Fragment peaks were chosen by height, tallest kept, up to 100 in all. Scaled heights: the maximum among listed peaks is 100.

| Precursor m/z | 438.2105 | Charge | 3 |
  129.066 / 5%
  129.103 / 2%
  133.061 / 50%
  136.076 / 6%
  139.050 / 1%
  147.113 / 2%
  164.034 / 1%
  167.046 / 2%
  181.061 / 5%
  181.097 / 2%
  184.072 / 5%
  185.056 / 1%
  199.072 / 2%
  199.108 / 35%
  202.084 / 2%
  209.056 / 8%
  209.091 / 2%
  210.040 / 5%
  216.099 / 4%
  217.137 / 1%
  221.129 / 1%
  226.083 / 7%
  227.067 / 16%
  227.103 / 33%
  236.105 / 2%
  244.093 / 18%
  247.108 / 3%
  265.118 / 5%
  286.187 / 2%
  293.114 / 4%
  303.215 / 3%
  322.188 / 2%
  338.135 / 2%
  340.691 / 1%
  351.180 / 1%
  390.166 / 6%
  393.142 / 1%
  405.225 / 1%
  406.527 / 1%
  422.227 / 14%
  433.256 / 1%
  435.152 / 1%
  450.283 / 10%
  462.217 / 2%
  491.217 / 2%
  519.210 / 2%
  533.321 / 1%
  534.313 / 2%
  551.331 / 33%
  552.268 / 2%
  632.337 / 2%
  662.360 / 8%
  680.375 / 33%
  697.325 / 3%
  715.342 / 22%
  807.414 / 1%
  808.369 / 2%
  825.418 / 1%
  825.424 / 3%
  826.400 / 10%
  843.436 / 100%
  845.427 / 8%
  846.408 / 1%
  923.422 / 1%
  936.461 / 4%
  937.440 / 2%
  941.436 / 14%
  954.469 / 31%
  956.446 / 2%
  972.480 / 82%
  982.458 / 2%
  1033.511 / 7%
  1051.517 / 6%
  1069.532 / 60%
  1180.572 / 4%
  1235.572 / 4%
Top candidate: DQPEYETFRK
Probability: 99%
Chemical formula: C58H85N15O20
Precursor error: +0.1 ppm
Explained intensity: 73%
Bond coverage: 8 of 9
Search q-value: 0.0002
Protein's organism: Trichoplusia ni
Assigned peaks:
m/z 843.436: y6
m/z 972.480: y7
m/z 1069.532: y8
m/z 199.108: int. PE-CO
m/z 227.103: int. PE
m/z 680.375: y5
m/z 551.331: y4
m/z 954.469: y7-H2O
m/z 244.093: b2
m/z 227.067: b2-NH3
m/z 422.227: y6++
m/z 450.283: y3
m/z 662.360: y5-H2O
m/z 226.083: b2-H2O
m/z 390.166: int. PEY
m/z 136.076: immonium Y
m/z 1051.517: y8-H2O
m/z 265.118: int. EY-CO
m/z 1180.572: y9-NH3
m/z 216.099: a2
m/z 293.114: int. EY
m/z 825.424: y6-H2O
m/z 303.215: y2
m/z 209.091: int. PE-H2O
m/z 519.210: int. PEYE
m/z 286.187: y2-NH3
m/z 147.113: y1
m/z 129.103: y1-H2O
m/z 533.321: y4-H2O
m/z 433.256: y3-NH3
m/z 340.691: y5++
m/z 405.225: int. TFR

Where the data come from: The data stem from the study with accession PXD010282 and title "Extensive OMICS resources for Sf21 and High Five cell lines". Organisms in this study: Spodoptera frugiperda and Trichoplusia ni. Experimental condition: strain: High Five; material: cells; extract: tryptic peptides, high pH reversed-phase prefractionated; method: MaxQuant Andromeda peak list, HCD FTMS. Cleavage enzyme: trypsin. Multiply charged fragments may be listed at their singly charged m/z, since the data were charge-deconvoluted.